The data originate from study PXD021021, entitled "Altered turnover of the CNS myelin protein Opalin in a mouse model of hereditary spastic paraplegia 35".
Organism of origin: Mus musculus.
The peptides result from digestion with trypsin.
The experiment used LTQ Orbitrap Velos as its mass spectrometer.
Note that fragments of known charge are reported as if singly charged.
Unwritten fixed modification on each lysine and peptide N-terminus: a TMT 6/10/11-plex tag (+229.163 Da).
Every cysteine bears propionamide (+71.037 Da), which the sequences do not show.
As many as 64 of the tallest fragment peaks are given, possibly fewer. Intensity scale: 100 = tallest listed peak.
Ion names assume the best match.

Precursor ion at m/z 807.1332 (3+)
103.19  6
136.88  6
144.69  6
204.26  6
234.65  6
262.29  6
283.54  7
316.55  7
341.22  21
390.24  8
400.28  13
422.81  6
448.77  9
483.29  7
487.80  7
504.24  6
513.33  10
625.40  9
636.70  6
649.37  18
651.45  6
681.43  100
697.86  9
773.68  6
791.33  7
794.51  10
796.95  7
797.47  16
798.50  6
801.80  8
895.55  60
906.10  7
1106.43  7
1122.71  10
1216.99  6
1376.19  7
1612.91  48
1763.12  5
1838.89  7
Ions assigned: y2 +HK at 513.33, y4 +PA at 681.43, y4²⁺ at 341.22, y5 +L at 794.51, y6 +T at 895.55, b2 +GL at 400.28, b6 at 797.47
Peptide matches: {"GLPQTAVCNLNITLPAHK": "very likely"}
Modified residues: only the fixed ones; Elemental formula: C102[13C]8H185N27[15N]2O29S; Calculated mass: 2418.3823 Da; Error: -1.9 ppm; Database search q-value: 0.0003; Protein's organism: Mus musculus; Order taken from the database: G1-L2, P3-A6, V7-I12, P15-A16, H17-K18